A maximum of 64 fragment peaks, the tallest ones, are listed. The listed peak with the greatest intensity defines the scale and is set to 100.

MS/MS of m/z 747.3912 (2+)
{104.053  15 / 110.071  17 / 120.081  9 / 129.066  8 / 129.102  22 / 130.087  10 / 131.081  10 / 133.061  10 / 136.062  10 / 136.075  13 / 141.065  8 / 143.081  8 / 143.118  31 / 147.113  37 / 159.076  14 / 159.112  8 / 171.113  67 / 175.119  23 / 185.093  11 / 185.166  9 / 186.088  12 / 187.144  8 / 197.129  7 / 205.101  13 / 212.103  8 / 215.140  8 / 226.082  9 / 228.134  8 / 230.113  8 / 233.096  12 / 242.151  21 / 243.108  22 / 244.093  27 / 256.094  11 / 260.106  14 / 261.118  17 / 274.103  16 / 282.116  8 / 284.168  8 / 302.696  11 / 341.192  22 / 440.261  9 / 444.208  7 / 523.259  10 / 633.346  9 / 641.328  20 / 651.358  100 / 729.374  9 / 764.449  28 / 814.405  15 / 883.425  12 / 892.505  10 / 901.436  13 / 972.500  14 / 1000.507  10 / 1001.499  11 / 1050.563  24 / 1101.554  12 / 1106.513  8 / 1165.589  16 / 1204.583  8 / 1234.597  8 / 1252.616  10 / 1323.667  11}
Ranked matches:
1. VAASDGTQLPNVGHK: very high, 99%
Precursor mass error: +3.0 ppm; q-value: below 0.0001; Protein match: Probable GMP synthase [glutamine-hydrolyzing] (gmps-1, Q09580); Species: Caenorhabditis elegans; Precursor neutral mass: 1492.768 Da; Order not fixed by the main ion series: V1-A2, G6-T7, P10-N11
What each peak is: 110.071 (imm H), 129.102 (y1-H2O), 130.087 (y1-NH3), 131.081 (internal AS-CO), 141.065 (internal AS-H2O), 143.081 (internal AA), 143.118 (a2), 147.113 (y1), 159.076 (internal AS), 171.113 (b2), 212.103 (internal PN), 230.113 (internal TQ), 242.151 (b3), 256.094 (internal ASD-H2O), 274.103 (internal ASD), 284.168 (y2), 341.192 (y3), 440.261 (y4), 444.208 (b5), 651.358 (y6), 764.449 (y7), 892.505 (y8), 1050.563 (y10), 1165.589 (y11), 1234.597 (y12-H2O), 1252.616 (y12), 1323.667 (y13)

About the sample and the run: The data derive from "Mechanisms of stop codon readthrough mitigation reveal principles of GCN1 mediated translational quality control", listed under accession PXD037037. The study covers Caenorhabditis elegans and Homo sapiens. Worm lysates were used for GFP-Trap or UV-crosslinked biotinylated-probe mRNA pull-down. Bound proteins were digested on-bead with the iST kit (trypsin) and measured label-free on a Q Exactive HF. Digestion protease: trypsin. Mass spectrometer: Q Exactive HF. Fragmentation method: HCD.